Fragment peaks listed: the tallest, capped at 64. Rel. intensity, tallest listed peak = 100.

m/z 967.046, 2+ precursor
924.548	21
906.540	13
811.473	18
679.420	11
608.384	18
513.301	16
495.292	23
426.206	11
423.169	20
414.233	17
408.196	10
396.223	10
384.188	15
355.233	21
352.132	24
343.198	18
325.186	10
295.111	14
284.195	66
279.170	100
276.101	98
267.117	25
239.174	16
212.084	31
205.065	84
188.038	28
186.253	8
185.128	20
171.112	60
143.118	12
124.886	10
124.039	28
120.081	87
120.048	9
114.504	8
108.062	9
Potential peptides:
1. AVLAGTLANLLSAAIAGM(ox)FI - 90%
Elemental formula: C88H149N21O25S; Calculated mass: 1932.0754 Da; Share of listed intensity explained: 80%; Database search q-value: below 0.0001; From protein: Uncharacterized transporter YutK (yutK, O32115); Taxon: Bacillus subtilis; Observed mass: 1932.077 Da; Order taken from the database: A1-V2, G5-T6, L7-N9, L11-G17, F19-I20
Fragment assignments: 120.081 [immonium F], 143.118 [a2], 171.112 [b2], 185.128 [internal-LA], 205.065 [internal-GM(ox)], 267.117 [internal-M(ox)F-28], 276.101 [internal-AGM(ox)], 279.170 [y2], 284.195 [b3], 295.111 [internal-M(ox)F], 343.198 [internal-LAGT], 352.132 [internal-GM(ox)F], 355.233 [b4], 408.196 [y3-18], 423.169 [internal-AGM(ox)F], 426.206 [y3], 495.292 [b6-18], 513.301 [b6], 608.384 [b7-18], 679.420 [b8-18], 811.473 [b9], 906.540 [b10-18], 924.548 [b10]

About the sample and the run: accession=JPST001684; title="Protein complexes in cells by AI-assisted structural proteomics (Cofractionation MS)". Sample source (organism): Bacillus subtilis subsp. subtilis str. 168. Sample conditions: strain: 168. Proteins were cut into peptides with trypsin. For these measurements the instrument was Q Exactive.